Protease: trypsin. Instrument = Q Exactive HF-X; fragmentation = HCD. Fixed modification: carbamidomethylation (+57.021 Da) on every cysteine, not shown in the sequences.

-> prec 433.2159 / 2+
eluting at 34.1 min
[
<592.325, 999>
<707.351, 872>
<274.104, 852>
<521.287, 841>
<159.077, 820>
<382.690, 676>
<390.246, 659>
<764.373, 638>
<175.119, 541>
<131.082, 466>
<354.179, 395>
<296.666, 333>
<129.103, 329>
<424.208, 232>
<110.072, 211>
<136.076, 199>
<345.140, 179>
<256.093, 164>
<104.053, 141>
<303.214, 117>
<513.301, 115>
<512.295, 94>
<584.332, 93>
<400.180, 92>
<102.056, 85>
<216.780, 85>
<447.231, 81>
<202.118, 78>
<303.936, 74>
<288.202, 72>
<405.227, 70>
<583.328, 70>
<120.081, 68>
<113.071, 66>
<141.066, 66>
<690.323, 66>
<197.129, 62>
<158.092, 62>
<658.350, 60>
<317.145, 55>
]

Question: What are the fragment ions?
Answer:
- y1 +R, 175.119
- y2 +K, 303.214
- y3 +S, 390.246
- y4 +M, 521.287
- y5 +A, 592.325
- y5(2+), 296.666
- y6 +D, 707.351
- y6(2+), 354.179
- y7 +G, 764.373
- y7(2+), 382.690
- b2 +TG, 159.077
- b3 +D, 274.104
- b4 +A, 345.140
- y1-NH3, 158.092
- y6-NH3, 690.323
- b2-H2O, 141.066
- b3-H2O, 256.093
- a2, 131.082
- a4, 317.145
- precursor-H2O(2+), 424.208
- imm. M, 104.053

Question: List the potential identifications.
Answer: TGDAMSKR 99%

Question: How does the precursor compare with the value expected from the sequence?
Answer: Theoretical m/z = 433.2135, thus error = +5.7 ppm.

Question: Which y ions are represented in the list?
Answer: y1, y2, y3, y4, y5, y6 and y7.